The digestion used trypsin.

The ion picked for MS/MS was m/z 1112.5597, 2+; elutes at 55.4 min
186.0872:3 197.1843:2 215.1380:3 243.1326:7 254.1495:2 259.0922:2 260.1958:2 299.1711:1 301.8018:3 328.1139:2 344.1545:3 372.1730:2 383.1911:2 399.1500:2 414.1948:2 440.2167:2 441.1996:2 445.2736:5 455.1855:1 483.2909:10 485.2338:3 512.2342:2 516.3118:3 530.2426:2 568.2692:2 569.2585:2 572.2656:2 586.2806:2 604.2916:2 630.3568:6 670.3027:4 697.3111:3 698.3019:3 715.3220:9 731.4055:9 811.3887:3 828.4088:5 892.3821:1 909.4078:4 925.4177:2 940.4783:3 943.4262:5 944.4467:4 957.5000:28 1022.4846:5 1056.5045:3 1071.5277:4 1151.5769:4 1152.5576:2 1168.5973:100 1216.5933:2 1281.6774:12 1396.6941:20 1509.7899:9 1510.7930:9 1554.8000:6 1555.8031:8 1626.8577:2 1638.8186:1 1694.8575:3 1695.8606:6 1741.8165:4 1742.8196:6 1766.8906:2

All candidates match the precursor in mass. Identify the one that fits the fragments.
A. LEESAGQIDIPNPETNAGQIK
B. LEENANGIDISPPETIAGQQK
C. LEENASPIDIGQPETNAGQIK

Option A, LEESAGQIDIPNPETNAGQIK. Matching the b and y ions to the spectrum gives 19 for A, 2 for B and 8 for C.

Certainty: very strong
Peak annotations:
186.0872  internal GQ
215.1380  a(2)
243.1326  b(2)
259.0922  internal EE
260.1958  y(2)
299.1711  internal GQI
344.1545  internal SAGQ
372.1730  b(3)
414.1948  internal GQID
441.1996  b(4)-H2O
445.2736  y(4)
512.2342  b(5)-H2O
516.3118  y(5)
530.2426  b(5)
569.2585  b(6)-H2O
630.3568  y(6)
697.3111  b(7)-H2O
698.3019  b(7)-NH3
715.3220  b(7)
731.4055  y(7)
811.3887  b(8)-NH3
828.4088  b(8)
925.4177  b(9)-H2O
940.4783  y(9)-NH3
943.4262  b(9)
957.5000  y(9)
1056.5045  b(10)
1071.5277  y(10)
1151.5769  y(11)-NH3
1168.5973  y(11)
1281.6774  y(12)
1396.6941  y(13)
1509.7899  y(14)
1510.7930  y(14)+i
1694.8575  y(16)